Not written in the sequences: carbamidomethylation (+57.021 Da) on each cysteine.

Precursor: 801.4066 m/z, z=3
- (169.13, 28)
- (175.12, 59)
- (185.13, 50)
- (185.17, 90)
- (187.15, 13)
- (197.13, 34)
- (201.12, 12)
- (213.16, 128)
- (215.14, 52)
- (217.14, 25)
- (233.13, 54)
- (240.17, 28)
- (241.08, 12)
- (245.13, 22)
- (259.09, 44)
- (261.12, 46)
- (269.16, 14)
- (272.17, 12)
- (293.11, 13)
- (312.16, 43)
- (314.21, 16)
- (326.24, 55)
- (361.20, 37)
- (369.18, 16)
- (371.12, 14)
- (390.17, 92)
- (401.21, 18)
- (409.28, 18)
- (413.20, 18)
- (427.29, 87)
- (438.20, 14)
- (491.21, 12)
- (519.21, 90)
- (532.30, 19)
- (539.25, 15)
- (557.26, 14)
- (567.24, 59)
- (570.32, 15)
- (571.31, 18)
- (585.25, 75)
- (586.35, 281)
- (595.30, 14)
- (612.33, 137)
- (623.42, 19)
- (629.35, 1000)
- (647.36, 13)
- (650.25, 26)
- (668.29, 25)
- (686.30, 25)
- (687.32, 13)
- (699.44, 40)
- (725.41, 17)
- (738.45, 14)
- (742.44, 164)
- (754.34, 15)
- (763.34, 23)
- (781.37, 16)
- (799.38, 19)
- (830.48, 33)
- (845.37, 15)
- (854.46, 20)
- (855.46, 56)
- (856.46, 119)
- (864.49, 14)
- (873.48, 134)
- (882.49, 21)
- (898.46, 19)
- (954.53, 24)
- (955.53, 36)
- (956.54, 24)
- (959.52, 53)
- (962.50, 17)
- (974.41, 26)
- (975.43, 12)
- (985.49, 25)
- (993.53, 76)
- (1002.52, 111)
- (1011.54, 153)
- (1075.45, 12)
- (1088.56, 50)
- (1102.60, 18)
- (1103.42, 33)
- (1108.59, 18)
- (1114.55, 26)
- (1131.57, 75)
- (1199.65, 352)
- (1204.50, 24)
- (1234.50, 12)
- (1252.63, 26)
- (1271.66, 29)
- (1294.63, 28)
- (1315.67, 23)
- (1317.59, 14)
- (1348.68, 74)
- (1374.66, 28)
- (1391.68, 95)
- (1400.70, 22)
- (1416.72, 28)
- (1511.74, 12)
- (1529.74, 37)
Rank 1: LVITPVDGSEPYEEMIPK[Carbamyl]WR
Probability: 90%
Mods: carbamylation on K18; Calculated monoisotopic mass: 2401.1988 Da; Precursor error: -0.3 ppm; Bond coverage: 15 of 19; Species: Enterobacter cloacae; Measured neutral mass: 2401.198 Da
What each peak is: y4 (629.35), y5 (742.44), b10 (1011.54), y4-17 (612.33), y6 (873.48), b2 (213.16), y6-17 (856.46), y7 (1002.52), y10 (1391.68), EPY internal (390.17), a2 (185.17), EPYE internal (519.21), b4 (427.29), b10-18 (993.53), y8 (1131.57), PVDGSE internal (585.25), y1 (175.12), b3 (326.24), PY-28 internal (233.13), IT internal (215.14), PY internal (261.12), EE internal (259.09), PVD internal (312.16), b14 (1529.74), y2 (361.20), PV internal (197.13), b12 (1271.66), PV-28 internal (169.13), y9 (1294.63), y10-17 (1374.66), b19^2+ (1114.55), PYEEM internal (650.25), y7-17 (985.49), PYEEMI internal (763.34), b13 (1400.70), b9 (882.49), b6 (623.42), y3 (532.30), b4-18 (409.28), b11 (1108.59), TPVD internal (413.20), y5-17 (725.41), VIT internal (314.21), PVDG internal (369.18), PK[Carbamyl] internal (269.16), b9-18 (864.49), IT-28 internal (187.15), YE internal (293.11), EE-18 internal (241.08), b14-18 (1511.74)

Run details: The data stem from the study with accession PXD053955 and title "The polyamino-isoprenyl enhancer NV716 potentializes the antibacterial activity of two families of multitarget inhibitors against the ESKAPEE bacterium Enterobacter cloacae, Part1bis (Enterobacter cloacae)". The sample was obtained from Enterobacter cloacae. Recorded for this sample: strain: ATCC 23355; material: cell lysate; extract: streptavidin enrichment of click-labelled proteins. The digest was prepared with trypsin. For these measurements the instrument was Q Exactive Plus. These are deconvoluted peaks, so an ion of higher charge, the precursor included, can appear at its 1+ m/z.